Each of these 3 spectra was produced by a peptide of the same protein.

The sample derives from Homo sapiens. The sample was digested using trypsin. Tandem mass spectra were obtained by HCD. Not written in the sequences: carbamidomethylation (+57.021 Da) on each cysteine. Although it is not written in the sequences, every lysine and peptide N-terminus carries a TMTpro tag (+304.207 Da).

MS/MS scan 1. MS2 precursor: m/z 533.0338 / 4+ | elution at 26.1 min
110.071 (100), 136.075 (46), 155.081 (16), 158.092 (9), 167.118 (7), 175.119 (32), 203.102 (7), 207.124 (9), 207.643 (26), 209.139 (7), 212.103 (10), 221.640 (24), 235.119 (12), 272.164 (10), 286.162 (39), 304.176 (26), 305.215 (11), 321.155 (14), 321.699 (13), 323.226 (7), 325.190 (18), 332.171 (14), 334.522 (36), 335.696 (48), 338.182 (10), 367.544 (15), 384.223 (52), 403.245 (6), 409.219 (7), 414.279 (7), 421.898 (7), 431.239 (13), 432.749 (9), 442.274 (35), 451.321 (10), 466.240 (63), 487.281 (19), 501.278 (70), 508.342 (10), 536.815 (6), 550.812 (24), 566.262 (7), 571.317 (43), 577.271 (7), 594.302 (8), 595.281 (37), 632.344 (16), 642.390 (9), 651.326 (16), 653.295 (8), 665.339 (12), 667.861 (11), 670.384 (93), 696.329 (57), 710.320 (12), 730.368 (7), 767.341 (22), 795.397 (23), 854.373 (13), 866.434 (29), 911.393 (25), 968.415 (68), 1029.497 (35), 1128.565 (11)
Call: HEVPPHVYAVTEGAYR
Match confidence: very high
Other candidates: nothing close
Assignments:
| m/z | ion |
|---|---|
| 110.071 | imm H |
| 136.075 | imm Y |
| 158.092 | y1-NH3 |
| 175.119 | y1 |
| 207.124 | internal-PH-CO |
| 221.640 | b1++ |
| 235.119 | internal-PH |
| 286.162 | b2++ |
| 305.215 | cleaved tag |
| 321.155 | y2-NH3 |
| 332.171 | internal-PPH |
| 334.522 | b6+++ |
| 335.696 | b3++ |
| 338.182 | y2 |
| 367.544 | b7+++ |
| 384.223 | b4++ |
| 409.219 | y3 |
| 414.279 | a1 |
| 421.898 | b8+++ |
| 431.239 | internal-VPPH |
| 432.749 | b5++ |
| 442.274 | b1 |
| 466.240 | y4 |
| 501.278 | b6++ |
| 550.812 | b7++ |
| 571.317 | b2 |
| 577.271 | y5-H2O |
| 594.302 | internal-PPHVY |
| 595.281 | y5 |
| 632.344 | b8++ |
| 642.390 | a3 |
| 665.339 | internal-PPHVYA |
| 667.861 | b9++ |
| 670.384 | b3 |
| 696.329 | y6 |
| 730.368 | y13++ |
| 795.397 | y7 |
| 866.434 | y8 |
| 1029.497 | y9 |
| 1128.565 | y10 |

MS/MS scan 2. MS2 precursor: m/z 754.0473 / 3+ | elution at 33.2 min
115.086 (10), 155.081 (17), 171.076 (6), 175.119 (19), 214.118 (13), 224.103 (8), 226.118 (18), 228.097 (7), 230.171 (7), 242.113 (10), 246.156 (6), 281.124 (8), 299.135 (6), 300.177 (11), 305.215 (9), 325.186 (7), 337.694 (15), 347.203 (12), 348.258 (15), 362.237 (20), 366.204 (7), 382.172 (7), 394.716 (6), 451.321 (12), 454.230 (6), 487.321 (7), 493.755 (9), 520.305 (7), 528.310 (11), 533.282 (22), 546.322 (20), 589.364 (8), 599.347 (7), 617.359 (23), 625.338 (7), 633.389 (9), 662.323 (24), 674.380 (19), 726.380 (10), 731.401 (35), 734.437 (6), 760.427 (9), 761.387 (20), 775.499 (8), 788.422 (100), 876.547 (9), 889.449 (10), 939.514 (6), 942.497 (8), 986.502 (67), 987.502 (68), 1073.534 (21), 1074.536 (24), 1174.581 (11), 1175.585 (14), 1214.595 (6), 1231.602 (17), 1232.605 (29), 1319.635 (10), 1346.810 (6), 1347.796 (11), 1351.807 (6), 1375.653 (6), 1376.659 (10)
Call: GPSAGGGPGSGTSPQVEWTAR
Match confidence: very high
Other candidates: nothing close
Assignments:
| m/z | ion |
|---|---|
| 155.081 | internal-GP |
| 175.119 | y1 |
| 224.103 | internal-PGS-H2O |
| 226.118 | internal-PQ |
| 242.113 | internal-PGS |
| 246.156 | y2 |
| 299.135 | internal-GPGS |
| 305.215 | cleaved tag |
| 325.186 | internal-PQV |
| 347.203 | y3 |
| 362.237 | b1 |
| 454.230 | internal-PQVE |
| 493.755 | y8++ |
| 528.310 | b3-H2O |
| 533.282 | y4 |
| 546.322 | b3 |
| 589.364 | a4 |
| 599.347 | b4-H2O |
| 617.359 | b4 |
| 662.323 | y5 |
| 674.380 | b5 |
| 731.401 | b6 |
| 760.427 | a7 |
| 761.387 | y6 |
| 788.422 | b7 |
| 889.449 | y7 |
| 942.497 | b9 |
| 986.502 | y8 |
| 987.502 | y8 iso1 |
| 1073.534 | y9 |
| 1074.536 | y9 iso1 |
| 1174.581 | y10 |
| 1175.585 | y10 iso1 |
| 1231.602 | y11 |
| 1375.653 | y13 |

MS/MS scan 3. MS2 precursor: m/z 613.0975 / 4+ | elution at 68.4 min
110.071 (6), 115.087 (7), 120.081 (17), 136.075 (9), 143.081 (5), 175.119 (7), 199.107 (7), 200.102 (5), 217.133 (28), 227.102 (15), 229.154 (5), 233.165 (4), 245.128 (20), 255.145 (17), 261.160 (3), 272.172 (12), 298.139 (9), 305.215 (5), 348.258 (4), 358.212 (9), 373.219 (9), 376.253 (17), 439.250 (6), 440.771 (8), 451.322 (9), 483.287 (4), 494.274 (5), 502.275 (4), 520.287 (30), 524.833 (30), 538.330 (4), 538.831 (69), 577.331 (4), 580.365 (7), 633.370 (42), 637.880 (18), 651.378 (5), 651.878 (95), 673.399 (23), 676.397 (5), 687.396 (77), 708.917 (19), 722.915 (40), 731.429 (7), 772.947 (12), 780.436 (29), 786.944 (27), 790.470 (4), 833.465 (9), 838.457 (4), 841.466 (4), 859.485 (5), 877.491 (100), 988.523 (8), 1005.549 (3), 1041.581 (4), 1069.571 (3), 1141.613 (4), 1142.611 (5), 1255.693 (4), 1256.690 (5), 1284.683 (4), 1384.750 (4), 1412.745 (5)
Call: APPRPGPVPEAAQPFLFTPR
Match confidence: very high
Other candidates: nothing close
Assignments:
| m/z | ion |
|---|---|
| 115.087 | internal-AA-CO |
| 120.081 | imm F |
| 143.081 | internal-AA |
| 175.119 | y1 |
| 199.107 | internal-TP |
| 200.102 | internal-AQ |
| 217.133 | internal-PF-CO |
| 227.102 | internal-PE |
| 233.165 | internal-FL-CO |
| 245.128 | internal-PF |
| 255.145 | y2-NH3 |
| 261.160 | internal-FL |
| 272.172 | y2 |
| 298.139 | internal-PEA |
| 305.215 | cleaved tag |
| 348.258 | a1 |
| 358.212 | internal-PFL |
| 373.219 | y3 |
| 376.253 | b1 |
| 439.250 | y7++ |
| 440.771 | b6++ |
| 494.274 | y8-H2O++ |
| 502.275 | y4-H2O |
| 520.287 | y4 |
| 538.831 | b8++ |
| 633.370 | y5 |
| 651.878 | b10++ |
| 687.396 | b11++ |
| 722.915 | b12++ |
| 780.436 | y6 |
| 786.944 | b13++ |
| 859.485 | y7-H2O |
| 877.491 | y7 |
| 988.523 | y8-NH3 |
| 1005.549 | y8 |

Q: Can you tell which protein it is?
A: Myosin-14 (MYH14, Q7Z406).